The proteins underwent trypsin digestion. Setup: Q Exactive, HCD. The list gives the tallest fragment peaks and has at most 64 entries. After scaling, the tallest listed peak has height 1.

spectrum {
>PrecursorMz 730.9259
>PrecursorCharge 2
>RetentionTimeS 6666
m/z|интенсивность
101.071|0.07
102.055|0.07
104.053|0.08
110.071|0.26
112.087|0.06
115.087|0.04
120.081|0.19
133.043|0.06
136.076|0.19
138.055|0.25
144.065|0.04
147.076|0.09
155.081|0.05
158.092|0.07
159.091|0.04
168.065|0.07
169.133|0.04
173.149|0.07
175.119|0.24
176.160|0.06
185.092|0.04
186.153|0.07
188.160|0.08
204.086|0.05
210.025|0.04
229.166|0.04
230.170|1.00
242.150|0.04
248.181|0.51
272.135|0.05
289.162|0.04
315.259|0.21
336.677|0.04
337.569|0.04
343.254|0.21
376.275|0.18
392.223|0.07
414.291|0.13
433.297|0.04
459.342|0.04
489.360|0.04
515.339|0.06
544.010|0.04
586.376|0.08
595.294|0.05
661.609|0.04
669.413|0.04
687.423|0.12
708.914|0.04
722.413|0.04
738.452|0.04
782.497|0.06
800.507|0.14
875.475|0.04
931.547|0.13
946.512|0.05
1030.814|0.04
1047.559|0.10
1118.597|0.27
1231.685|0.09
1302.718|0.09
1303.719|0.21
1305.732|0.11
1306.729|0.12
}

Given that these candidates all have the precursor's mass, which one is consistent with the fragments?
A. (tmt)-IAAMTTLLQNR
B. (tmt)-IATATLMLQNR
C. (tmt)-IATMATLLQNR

(tmt)-IATATLMLQNR, listed as B. Match counts for b and y ions: 7 for A, 13 for B and 9 for C.

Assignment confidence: 99%
Fragment matches:
- 101.071: immonium Q
- 104.053: immonium M
- 112.087: immonium R-NH3
- 158.092: y1-NH3+
- 175.119: y1+
- 230.170: tag ion
- 272.135: y2-NH3+
- 289.162: y2+
- 315.259: a1+
- 343.254: b1+
- 414.291: b2+
- 515.339: b3+
- 586.376: b4+
- 669.413: b5-H2O+
- 687.423: b5+
- 722.413: precursor-NH3++
- 782.497: b6-H2O+
- 800.507: b6+
- 875.475: y7+
- 931.547: b7+
- 946.512: y8+
- 1047.559: y9+
- 1118.597: y10+